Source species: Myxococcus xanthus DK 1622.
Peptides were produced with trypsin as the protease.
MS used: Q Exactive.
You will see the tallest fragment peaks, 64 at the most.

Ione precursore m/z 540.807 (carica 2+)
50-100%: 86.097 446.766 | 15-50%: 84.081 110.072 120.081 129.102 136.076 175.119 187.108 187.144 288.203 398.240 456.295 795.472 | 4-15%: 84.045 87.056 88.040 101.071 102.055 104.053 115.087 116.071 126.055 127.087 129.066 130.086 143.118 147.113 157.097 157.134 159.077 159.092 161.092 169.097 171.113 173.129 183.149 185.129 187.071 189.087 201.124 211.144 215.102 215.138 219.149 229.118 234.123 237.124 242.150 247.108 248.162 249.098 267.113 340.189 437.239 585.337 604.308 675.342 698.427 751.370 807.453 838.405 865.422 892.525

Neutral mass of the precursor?
1079.599 Da, which is the difference m/z − 1.00728 multiplied by 2.

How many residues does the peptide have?
10 amino acid residues.

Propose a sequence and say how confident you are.
1. TSPPLEPLAR, 99%

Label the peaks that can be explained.
84.045 immonium E-H2O, 86.097 immonium L/I, 102.055 immonium E, 157.134 LA-CO internal, 161.092 a2, 175.119 y1, 183.149 PL-CO internal, 185.129 LA internal, 189.087 b2, 211.144 PL internal, 340.189 PLE internal, 398.240 y7 2+, 437.239 PPLE internal, 446.766 y8 2+, 456.295 y4, 585.337 y5, 795.472 y7, 892.525 y8